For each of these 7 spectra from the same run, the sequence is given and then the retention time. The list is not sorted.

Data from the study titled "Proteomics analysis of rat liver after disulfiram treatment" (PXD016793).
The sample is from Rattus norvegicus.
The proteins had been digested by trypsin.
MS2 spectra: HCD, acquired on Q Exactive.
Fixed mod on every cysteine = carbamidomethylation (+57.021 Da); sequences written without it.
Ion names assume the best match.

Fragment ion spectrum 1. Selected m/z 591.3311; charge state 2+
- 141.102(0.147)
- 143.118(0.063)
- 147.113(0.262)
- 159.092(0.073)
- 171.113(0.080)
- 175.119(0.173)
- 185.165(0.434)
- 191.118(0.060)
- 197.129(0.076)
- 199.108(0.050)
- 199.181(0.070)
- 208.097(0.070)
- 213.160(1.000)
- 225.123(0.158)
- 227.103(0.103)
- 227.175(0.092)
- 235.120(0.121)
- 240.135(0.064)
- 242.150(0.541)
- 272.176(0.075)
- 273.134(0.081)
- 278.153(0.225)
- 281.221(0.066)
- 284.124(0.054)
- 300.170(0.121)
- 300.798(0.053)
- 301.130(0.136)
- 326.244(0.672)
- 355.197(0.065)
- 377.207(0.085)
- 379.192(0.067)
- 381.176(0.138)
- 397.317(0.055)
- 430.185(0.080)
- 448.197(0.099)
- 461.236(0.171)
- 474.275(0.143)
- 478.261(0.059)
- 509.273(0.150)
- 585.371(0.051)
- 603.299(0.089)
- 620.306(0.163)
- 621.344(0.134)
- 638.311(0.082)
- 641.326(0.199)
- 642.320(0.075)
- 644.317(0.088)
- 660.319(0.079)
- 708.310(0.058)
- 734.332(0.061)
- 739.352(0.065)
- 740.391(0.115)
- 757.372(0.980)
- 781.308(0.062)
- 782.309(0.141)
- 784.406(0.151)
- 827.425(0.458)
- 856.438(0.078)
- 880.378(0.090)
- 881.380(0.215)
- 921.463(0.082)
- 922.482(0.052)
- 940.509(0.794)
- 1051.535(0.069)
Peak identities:
* 175.119 = y1
* 478.261 = y4
* 641.326 = y5
* 740.391 = y6
* 827.425 = y7
* 940.509 = y8
* 242.150 = b2
* 461.236 = y4-NH3
* 1051.535 = y9-NH3
* 225.123 = b2-NH3
Top hit: LQLSVYTTTR (99%)
Probably co-isolated: VLLVPGPEKET [z=2] - b2 213.160, b3 326.244, y5 603.299, y6 660.319, y7 757.372, y8 856.438
Retention time: 82.2 min

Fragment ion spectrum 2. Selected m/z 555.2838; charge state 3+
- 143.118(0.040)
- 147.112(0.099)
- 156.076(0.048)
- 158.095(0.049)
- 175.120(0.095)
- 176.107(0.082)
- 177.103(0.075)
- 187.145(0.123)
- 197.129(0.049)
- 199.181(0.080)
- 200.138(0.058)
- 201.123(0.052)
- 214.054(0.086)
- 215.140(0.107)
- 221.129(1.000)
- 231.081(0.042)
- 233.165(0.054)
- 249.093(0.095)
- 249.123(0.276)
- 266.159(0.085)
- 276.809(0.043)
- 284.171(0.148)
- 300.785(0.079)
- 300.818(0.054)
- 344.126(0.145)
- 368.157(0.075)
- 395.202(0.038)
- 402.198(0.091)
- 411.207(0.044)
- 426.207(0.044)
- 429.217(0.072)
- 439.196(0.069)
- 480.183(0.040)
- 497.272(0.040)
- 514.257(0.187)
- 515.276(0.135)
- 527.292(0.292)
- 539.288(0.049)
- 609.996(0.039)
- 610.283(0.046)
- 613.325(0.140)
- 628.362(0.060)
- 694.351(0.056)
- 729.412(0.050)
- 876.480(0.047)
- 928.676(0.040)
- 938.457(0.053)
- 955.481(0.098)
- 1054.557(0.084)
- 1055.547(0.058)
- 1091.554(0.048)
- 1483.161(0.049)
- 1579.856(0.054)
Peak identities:
* 147.112 = y1
* 284.171 = y2
* 514.257 = y4
* 613.325 = y5
* 955.481 = y8
* 1054.557 = y9
* 249.123 = b2
* 610.283 = b5
* 266.159 = y2-H2O
* 395.202 = y3-H2O
* 938.457 = y8-NH3
* 221.129 = a2
* 187.145 = internal-LT-CO
* 197.129 = internal-LT-H2O
* 201.123 = internal-VT
* 215.140 = internal-LT
* 368.157 = internal-TEH
Top hit: TFLTM(ox)VDNLVTEHK (99%)
Retention time: 113.0 min

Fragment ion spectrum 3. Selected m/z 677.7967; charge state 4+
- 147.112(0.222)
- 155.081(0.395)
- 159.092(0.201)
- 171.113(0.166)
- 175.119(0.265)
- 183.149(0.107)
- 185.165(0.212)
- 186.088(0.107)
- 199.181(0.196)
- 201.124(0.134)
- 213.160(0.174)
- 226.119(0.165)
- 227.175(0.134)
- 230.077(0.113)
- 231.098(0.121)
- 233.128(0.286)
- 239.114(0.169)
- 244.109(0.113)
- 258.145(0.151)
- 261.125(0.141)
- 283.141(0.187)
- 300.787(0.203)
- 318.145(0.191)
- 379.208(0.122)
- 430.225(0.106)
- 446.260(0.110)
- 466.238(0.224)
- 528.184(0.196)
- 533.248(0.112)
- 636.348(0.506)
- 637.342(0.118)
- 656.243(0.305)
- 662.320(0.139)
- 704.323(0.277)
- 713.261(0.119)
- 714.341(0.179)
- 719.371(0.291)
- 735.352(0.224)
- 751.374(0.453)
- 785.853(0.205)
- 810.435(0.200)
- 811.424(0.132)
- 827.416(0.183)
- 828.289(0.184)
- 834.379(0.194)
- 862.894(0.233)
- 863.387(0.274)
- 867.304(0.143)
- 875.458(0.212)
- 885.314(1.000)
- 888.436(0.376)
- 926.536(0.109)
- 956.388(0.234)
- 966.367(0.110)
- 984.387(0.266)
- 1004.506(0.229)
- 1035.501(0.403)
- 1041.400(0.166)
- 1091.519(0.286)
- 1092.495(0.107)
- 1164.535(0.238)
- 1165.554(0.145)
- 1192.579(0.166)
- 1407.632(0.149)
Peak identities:
* 175.119 = y1
* 379.208 = y3
* 466.238 = y4
* 636.348 = y6
* 751.374 = y7
* 888.436 = y8
* 1035.501 = y9
* 1164.535 = y10
* 1407.632 = y12
* 704.323 = y12^2
* 785.853 = y13^2
* 834.379 = y14^2
* 862.894 = y15^2
* 239.114 = b2
* 528.184 = b4
* 656.243 = b5
* 713.261 = b6
* 828.289 = b7
* 885.314 = b8
* 984.387 = b9
* 1041.400 = b10
* 867.304 = b8-H2O
* 966.367 = b9-H2O
* 956.388 = a9
* 155.081 = internal-GP
* 186.088 = internal-QG
* 201.124 = internal-LS
* 230.077 = internal-GDG
* 244.109 = internal-GW
* 318.145 = internal-GPY
* 159.092 = imm(W)
Top hit: HTCEQGDGVGPYGWEFHDGLSFGR (99%)
Probably co-isolated: LGSTAIGIQTSEGVCLAVEK [z=3] - y1 147.112, b2 171.113, b3 258.145, b5 430.225, y4 446.260, y6 719.371, y8 875.458, y9 1004.506, y11 1192.579
Retention time: 108.8 min

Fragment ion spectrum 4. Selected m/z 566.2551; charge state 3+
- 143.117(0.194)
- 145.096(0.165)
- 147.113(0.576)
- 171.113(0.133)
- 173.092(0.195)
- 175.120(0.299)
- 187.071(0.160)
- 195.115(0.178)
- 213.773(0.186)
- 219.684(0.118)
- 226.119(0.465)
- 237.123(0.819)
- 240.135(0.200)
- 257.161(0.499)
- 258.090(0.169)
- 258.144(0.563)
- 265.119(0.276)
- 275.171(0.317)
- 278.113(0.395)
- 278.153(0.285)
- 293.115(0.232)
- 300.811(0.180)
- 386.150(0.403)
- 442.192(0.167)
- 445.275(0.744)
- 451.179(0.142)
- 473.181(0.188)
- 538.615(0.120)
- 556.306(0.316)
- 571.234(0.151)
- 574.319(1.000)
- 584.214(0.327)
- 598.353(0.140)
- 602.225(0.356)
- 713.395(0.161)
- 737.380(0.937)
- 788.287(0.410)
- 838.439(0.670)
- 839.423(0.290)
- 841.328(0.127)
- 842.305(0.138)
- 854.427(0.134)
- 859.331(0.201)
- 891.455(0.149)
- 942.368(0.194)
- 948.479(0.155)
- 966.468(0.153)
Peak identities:
* 147.113 = y1
* 275.171 = y2
* 445.275 = y4
* 574.319 = y5
* 737.380 = y6
* 258.090 = b2
* 386.150 = b3
* 473.181 = b4
* 602.225 = b5
* 788.287 = b7
* 859.331 = b8
* 257.161 = y2-H2O
* 258.144 = y2-NH3
* 556.306 = y5-H2O
* 891.455 = y8-H2O
* 948.479 = y9-H2O
* 584.214 = b5-H2O
* 842.305 = b8-NH3
* 942.368 = b9-H2O
* 143.117 = internal-GI-CO
* 145.096 = internal-AT-CO
* 171.113 = internal-GI
* 173.092 = internal-AT
* 187.071 = internal-EG
* 226.119 = internal-PQ
* 237.123 = internal-TY-CO
* 265.119 = internal-TY
* 293.115 = internal-YE
* 442.192 = internal-PQSE
* 451.179 = internal-TYEG
* 571.234 = internal-PQSEE
Top hit: CPQSEEGATYEGIQK (98%)
Retention time: 50.0 min

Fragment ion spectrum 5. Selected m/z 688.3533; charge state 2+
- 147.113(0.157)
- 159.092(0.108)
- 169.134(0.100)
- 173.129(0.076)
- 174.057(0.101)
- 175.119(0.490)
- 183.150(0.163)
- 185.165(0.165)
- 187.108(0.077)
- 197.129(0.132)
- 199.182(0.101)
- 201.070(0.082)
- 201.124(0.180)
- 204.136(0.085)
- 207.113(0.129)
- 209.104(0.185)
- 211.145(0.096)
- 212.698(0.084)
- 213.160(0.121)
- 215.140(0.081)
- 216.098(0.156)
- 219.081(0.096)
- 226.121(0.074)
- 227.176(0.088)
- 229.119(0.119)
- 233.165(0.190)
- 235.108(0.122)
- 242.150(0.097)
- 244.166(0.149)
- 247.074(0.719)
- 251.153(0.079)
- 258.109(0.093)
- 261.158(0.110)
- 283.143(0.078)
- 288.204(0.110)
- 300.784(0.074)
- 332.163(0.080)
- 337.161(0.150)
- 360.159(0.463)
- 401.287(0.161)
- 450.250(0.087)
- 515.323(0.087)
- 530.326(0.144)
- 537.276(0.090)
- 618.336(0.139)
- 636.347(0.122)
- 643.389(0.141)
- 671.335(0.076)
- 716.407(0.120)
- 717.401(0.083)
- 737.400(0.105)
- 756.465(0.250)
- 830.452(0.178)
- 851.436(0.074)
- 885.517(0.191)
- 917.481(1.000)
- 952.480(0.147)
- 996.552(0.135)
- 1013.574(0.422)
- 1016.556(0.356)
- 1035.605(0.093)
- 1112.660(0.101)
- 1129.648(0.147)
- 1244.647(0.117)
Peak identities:
* 175.119 = y1
* 288.204 = y2
* 401.287 = y3
* 530.326 = y4
* 716.407 = y5
* 830.452 = y6
* 917.481 = y7
* 1016.556 = y8
* 1129.648 = y9
* 1244.647 = y10
* 247.074 = b2
* 360.159 = b3
* 219.081 = a2
* 332.163 = a3
* 185.165 = internal-LV-CO
* 187.108 = internal-VS
* 199.182 = internal-LI-CO
* 201.124 = internal-DL-CO
* 213.160 = internal-LV
* 227.176 = internal-LI
* 229.119 = internal-DL
* 159.092 = imm(W)
Top hit: MDLVSNWELIR (99%)
Retention time: 129.3 min

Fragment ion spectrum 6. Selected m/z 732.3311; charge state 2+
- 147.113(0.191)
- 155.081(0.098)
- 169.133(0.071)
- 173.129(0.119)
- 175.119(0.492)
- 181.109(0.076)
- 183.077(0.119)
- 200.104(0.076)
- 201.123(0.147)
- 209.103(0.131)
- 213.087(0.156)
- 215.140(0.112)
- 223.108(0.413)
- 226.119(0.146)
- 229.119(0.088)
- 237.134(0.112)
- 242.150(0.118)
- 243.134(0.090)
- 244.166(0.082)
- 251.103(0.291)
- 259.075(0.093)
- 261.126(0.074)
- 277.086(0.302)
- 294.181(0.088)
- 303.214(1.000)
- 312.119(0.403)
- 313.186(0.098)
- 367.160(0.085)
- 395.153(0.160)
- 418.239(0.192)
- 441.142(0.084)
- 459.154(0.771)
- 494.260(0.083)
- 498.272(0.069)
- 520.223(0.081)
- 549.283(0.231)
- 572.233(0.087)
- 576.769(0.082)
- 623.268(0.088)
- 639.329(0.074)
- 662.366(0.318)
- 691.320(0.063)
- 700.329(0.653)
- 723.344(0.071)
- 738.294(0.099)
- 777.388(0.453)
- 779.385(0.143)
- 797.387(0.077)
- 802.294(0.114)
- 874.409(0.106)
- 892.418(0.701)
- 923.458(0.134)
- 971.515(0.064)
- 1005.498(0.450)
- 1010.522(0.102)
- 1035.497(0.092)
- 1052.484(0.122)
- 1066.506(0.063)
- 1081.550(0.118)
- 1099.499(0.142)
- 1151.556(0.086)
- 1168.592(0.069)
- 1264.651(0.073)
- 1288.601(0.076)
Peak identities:
* 175.119 = y1
* 303.214 = y2
* 418.239 = y3
* 549.283 = y4
* 662.366 = y5
* 777.388 = y6
* 892.418 = y7
* 1005.498 = y8
* 576.769 = y9^2
* 183.077 = b2
* 312.119 = b3
* 459.154 = b4
* 572.233 = b5
* 802.294 = b7
* 874.409 = y7-H2O
* 395.153 = b4-CH4SO
* 441.142 = b4-H2O
* 623.268 = b6-CH4SO
* 738.294 = b7-CH4SO
* 155.081 = a2
* 700.329 = prec-CH4SO^2
* 201.123 = internal-LD-CO
* 229.119 = internal-LD
* 259.075 = internal-EM(ox)-H2O
* 261.126 = internal-M(ox)L
* 277.086 = internal-EM(ox)
Top hit: (pyro)-QAEM(ox)LDDLMDKR (99%)
Retention time: 95.2 min

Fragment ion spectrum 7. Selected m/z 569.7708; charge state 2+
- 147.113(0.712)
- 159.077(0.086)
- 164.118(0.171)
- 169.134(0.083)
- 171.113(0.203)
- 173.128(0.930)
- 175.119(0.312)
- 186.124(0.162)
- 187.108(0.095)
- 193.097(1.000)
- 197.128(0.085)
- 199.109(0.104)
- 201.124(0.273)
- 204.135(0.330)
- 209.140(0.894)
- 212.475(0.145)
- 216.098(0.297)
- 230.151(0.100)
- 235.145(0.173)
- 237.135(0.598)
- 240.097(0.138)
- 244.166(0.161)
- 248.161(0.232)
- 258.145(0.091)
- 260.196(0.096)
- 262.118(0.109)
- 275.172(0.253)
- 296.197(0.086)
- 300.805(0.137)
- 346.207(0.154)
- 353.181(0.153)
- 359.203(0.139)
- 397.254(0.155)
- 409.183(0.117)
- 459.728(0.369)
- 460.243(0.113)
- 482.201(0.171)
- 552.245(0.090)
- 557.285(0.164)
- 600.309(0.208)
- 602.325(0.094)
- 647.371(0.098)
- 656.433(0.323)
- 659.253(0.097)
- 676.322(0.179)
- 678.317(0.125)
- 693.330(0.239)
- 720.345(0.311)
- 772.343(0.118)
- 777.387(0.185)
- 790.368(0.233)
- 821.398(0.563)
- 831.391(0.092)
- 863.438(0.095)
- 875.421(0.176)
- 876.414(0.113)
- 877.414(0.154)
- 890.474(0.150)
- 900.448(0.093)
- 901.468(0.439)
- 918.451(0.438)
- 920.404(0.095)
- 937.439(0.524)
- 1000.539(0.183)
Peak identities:
* 147.113 = y1
* 260.196 = y2
* 397.254 = y3
* 557.285 = y4
* 720.345 = y5
* 821.398 = y6
* 918.451 = y7
* 459.728 = y7^2
* 900.448 = y7-H2O
* 193.097 = a2
* 772.343 = internal-PTYCHL
Top hit: GYPTYCHLK (99%)
Probably co-isolated: HVGDLGNVAAGK [z=2] - y2 204.135, b2 237.135, y3 275.172, y4 346.207, b4 409.183, b7 693.330, b9 863.438, y10 901.468, y11 1000.539
Retention time: 46.9 min